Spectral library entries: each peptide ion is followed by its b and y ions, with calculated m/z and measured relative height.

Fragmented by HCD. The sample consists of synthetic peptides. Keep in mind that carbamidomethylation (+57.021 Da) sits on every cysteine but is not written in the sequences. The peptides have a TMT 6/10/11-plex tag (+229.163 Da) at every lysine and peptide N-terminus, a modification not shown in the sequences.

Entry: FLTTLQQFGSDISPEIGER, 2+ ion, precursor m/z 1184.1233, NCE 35
(175.119 28) "y1"|(304.162 3) "y2"|(361.183 16) "y3"|(377.239 74) "b1"|(474.267 36) "y4"|(490.323 61) "b2"|(591.370 48) "b3"|(603.310 3) "y5"|
(692.418 53) "b4"|(700.362 40) "y6"|(805.502 45) "b5"|(900.479 100) "y8"|(933.561 48) "b6"|(996.008 1) "y18 2+"|(1015.505 10) "y9"|(1061.619 39) "b7"|
(1102.537 10) "y10"|(1159.559 42) "y11"|(1208.688 17) "b8"|(1265.709 7) "b9"|(1306.627 43) "y12"|(1352.741 5) "b10"|(1434.686 26) "y13"|(1467.768 36) "b11"|
(1562.745 30) "y14"|(1580.852 11) "b12"|(1667.884 12) "b13"|(1675.829 24) "y15"|(1776.876 22) "y16"|(1877.924 27) "y17"|(1893.980 3) "b15"|(1991.008 16) "y18"

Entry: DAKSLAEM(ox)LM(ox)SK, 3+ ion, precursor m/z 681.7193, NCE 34
(305.675 4) "y3 2+"|(345.197 20) "b1"|(362.217 3) "y4 2+"|(376.276 31) "y1"|(387.250 10) "b3 2+"|(416.234 3) "b2"|(430.766 18) "b4 2+"|(435.735 2) "y5 2+"|
(463.308 51) "y2"|(487.308 50) "b5 2+"|(522.826 52) "b6 2+"|(587.348 100) "b7 2+"|(610.343 27) "y3"|(660.865 48) "b8 2+"|(717.407 20) "b9 2+"|(723.427 10) "y4"|
(773.492 3) "b3"|(790.925 4) "b10 2+"|(849.980 3) "y11 2+"|(860.524 2) "b4"|(870.463 5) "y5"|(973.608 2) "b5"|(1044.645 3) "b6"|(1173.688 4) "b7"

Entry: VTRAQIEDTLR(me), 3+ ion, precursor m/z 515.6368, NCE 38
(189.135 100) "y1"|(293.697 16) "b3 2+"|(302.219 8) "y2"|(329.239 20) "b1"|(393.245 8) "b5 2+"|(403.266 67) "y3"|(430.286 11) "b2"|(449.787 4) "b6 2+"|
(514.309 12) "b7 2+"|(518.293 28) "y4"|(558.312 3) "y9 2+"|(571.822 85) "b8 2+"|(608.836 21) "y10 2+"|(622.346 37) "b9 2+"|(647.336 48) "y5"|(678.888 15) "b10 2+"|
(760.420 21) "y6"|(888.479 3) "y7"|(959.516 10) "y8"|(1243.684 4) "b9"

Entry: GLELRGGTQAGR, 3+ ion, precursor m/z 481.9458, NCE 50
(175.119 76) "y1"|(216.122 3) "y4 2+"|(232.140 17) "y2"|(287.192 88) "b1"|(303.178 23) "y3"|(399.755 6) "b5 2+"|(400.276 89) "b2"|(401.718 2) "y8 2+"|
(431.236 12) "y4"|(456.777 5) "b7 2+"|(458.260 8) "y9 2+"|(507.301 5) "b8 2+"|(529.318 100) "b3"|(532.284 7) "y5"|(571.330 4) "b9 2+"|(589.305 12) "y6"|
(642.402 14) "b4"|(646.327 50) "y7"